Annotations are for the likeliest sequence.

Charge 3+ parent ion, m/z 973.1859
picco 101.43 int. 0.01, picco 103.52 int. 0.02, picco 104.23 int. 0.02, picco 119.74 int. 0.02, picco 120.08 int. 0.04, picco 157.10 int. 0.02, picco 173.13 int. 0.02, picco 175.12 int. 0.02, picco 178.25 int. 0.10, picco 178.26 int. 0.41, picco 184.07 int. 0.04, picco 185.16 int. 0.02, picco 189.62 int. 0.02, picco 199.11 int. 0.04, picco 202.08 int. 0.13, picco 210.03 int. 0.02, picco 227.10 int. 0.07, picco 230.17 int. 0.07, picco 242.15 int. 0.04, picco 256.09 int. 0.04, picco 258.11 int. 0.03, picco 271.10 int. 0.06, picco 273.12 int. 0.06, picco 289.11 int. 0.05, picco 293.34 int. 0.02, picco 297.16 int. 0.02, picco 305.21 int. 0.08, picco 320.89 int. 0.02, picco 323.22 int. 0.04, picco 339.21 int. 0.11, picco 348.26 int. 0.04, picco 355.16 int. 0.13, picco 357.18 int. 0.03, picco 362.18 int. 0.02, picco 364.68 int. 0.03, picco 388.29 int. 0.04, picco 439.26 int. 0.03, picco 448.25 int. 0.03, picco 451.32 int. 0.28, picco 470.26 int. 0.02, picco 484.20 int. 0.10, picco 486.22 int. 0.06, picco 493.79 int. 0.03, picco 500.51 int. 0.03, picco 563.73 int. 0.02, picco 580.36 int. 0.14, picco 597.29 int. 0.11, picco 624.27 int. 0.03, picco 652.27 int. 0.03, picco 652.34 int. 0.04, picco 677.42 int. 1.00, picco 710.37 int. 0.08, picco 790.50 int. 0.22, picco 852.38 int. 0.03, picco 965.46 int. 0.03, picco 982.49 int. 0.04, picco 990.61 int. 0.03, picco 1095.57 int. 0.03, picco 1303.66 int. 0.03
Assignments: 451.32 [y1]; 580.36 [y2]; 677.42 [y3]; 339.21 [y3²⁺]; 790.50 [y4]; 990.61 [y6]; 202.08 [b2]; 273.12 [b3]; 982.49 [b9]; 1095.57 [b10]; 184.07 [b2-H2O]; 256.09 [b3-NH3]; 852.38 [b8-NH3]; 965.46 [b9-NH3]; 199.11 [internal-PE-CO]; 227.10 [internal-PE]; 242.15 [internal-LQ]; 258.11 [internal-EQ]; 271.10 [internal-SNS-H2O]; 289.11 [internal-SNS]; 355.16 [internal-PEQ]; 357.18 [internal-LQD]; 470.26 [internal-LLQD]; 484.20 [internal-PEQE]; 597.29 [internal-PEQEL]; 710.37 [internal-PEQELL]; 305.21 [whole tag]
Proposed peptide: NSAPEQELLLQDTTSVSNSLLPEK[TMTpro] - 90%
Elemental formula: C119[13C]7H210N30[15N]2O46; Calculated monoisotopic mass: 2916.5253 Da; Mass error: +3.6 ppm; Share of listed intensity explained: 69%; Organism: Mus musculus; Precursor neutral mass: 2916.536 Da; Order taken from the database: N1-S2, P4-L9, Q11-N18, S19-L20

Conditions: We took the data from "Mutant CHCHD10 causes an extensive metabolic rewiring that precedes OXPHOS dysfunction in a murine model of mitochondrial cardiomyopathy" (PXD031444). The sample originates from Mus musculus. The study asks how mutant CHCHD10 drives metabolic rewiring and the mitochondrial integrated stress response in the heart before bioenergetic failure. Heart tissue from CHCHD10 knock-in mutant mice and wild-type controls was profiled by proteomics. Sample conditions: material: heart. Enzyme used for proteolysis: trypsin. The instrument in this experiment was Orbitrap Fusion Lumos; ions were fragmented by HCD.